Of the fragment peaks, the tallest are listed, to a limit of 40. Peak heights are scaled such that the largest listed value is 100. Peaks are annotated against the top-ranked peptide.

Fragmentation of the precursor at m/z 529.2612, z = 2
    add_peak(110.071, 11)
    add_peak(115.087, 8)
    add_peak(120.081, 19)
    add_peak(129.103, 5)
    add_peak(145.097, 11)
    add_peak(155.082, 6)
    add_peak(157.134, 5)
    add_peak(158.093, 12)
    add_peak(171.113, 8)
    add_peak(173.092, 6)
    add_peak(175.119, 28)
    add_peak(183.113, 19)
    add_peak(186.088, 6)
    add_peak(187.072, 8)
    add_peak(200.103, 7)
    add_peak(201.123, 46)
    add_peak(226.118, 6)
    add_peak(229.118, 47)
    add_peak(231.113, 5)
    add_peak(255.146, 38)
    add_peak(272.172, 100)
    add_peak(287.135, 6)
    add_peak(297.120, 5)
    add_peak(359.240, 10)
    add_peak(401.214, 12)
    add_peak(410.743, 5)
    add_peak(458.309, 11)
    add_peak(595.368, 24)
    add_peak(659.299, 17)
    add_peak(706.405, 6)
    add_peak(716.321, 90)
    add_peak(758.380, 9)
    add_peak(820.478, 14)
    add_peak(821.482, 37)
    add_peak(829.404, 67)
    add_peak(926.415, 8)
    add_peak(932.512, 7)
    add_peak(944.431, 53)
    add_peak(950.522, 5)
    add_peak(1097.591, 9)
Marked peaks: 175.119 [y1 +R] | 272.172 [y2 +P] | 401.214 [y3 +E] | 659.299 [y5 +EE] | 716.321 [y6 +G] | 829.404 [y7 +L] | 944.431 [y8 +D] | 229.118 [b2 +ID] | 158.093 [y1-NH3] | 255.146 [y2-NH3] | 926.415 [y8-H2O] | 201.123 [a2] | 171.113 [internal LG] | 187.072 [internal GE]
Proposed sequence: IDLGEEEPR
Probability correct: 0.99
Modifications: none | Precursor error: -0.9 ppm | Bonds covered: 7 of 8 | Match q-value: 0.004 | Precursor neutral mass: 1056.508 Da | Residues the ladder does not order: none

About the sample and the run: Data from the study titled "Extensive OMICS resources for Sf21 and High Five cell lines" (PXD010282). The study covers Spodoptera frugiperda and Trichoplusia ni. Sample conditions: strain: Sf21; material: cells; extract: tryptic peptides, high pH reversed-phase prefractionated; method: MaxQuant Andromeda peak list, HCD FTMS. Digestion enzyme: trypsin. Charge deconvolution was applied to those fragments whose charge was readable.